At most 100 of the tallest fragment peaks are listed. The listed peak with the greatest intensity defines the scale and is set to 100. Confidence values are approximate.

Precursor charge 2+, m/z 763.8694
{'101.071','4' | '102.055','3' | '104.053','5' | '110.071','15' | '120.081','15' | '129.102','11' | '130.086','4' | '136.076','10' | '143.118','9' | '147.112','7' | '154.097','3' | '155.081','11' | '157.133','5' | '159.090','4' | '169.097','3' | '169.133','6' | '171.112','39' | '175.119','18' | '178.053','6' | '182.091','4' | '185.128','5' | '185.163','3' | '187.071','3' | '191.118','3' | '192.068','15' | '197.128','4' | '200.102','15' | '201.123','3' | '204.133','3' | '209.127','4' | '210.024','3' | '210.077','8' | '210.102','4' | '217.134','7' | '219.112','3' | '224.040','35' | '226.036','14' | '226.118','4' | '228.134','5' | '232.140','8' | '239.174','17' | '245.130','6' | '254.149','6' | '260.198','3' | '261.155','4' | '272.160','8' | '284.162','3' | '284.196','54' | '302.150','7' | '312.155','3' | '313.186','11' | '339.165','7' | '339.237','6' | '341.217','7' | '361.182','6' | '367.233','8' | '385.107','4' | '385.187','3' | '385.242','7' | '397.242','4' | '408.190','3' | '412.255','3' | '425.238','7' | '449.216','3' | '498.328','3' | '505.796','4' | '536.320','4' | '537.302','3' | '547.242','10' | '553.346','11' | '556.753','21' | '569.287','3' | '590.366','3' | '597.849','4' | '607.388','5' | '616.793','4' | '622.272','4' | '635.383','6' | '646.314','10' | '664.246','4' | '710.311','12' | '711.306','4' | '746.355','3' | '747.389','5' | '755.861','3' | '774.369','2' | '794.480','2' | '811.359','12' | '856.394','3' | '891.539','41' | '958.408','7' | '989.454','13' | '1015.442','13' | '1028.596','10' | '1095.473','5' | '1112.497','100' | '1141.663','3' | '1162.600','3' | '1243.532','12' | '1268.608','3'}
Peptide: VAIMPGFTYGEEGR 0.99
Mods: none
Error: +0.5 ppm
Bond coverage: 10 of 13
Measured neutral mass: 1525.724 Da
Assigned peaks: imm E at 102.055; imm M at 104.053; imm F at 120.081; imm Y at 136.076; a2+ at 143.118; PG internal at 155.081; AI-CO internal at 157.133; b2+ at 171.112; y1+ at 175.119; AI internal at 185.128; GE internal at 187.071; IM-CO internal at 217.134; y2+ at 232.140; IM internal at 245.130; b3+ at 284.196; PGF internal at 302.150; y3+ at 361.182; y5+ at 547.242; y10++ at 556.753; y11++ at 622.272; y6+ at 710.311; y7+ at 811.359; y9+ at 1015.442; y10-NH3+ at 1095.473; y10+ at 1112.497; y11+ at 1243.532

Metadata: Proteins were cut into peptides with trypsin. The peptides were measured on Q Exactive HF.